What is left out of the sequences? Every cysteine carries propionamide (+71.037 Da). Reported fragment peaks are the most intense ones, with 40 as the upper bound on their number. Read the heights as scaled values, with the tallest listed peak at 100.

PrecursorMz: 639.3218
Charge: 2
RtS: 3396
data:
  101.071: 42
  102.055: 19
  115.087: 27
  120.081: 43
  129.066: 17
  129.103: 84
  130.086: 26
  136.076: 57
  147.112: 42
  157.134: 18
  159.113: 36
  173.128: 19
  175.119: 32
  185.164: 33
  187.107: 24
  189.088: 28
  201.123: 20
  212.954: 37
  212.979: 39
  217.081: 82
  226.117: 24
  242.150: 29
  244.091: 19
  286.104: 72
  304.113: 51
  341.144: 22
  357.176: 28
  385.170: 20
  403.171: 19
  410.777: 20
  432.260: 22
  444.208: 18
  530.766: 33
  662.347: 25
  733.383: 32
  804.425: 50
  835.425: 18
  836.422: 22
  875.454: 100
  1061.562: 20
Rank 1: TDSVAAATEWVK
Match confidence: confident
Lower-ranked matches: -
Modified residues: none | Calculated mass: 1276.6299 Da | Precursor error: -0.7 ppm | Matched intensity: 56% | Source protein: Retinol dehydrogenase 16 (all-trans) (RDH16, A0A3Q1N166) | Taxon: Bos taurus
Annotation: 102.06 -> immonium E; 129.10 -> y1-H2O; 130.09 -> y1-NH3; 147.11 -> y1; 159.11 -> int(SV-CO); 187.11 -> int(SV); 189.09 -> a2; 217.08 -> b2; 242.15 -> int(VAA); 286.10 -> b3-H2O; 304.11 -> b3; 385.17 -> b4-H2O; 432.26 -> y3; 662.35 -> y5; 733.38 -> y6; 804.43 -> y7; 875.45 -> y8; 1061.56 -> y10

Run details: Derived from Bos taurus. Recorded for this sample: strain: German Holstein; material: kidney cortex and medulla; medium: total mixed ration, 15% crude protein. Proteins were cut into peptides with trypsin. The instrument was Q Exactive HF.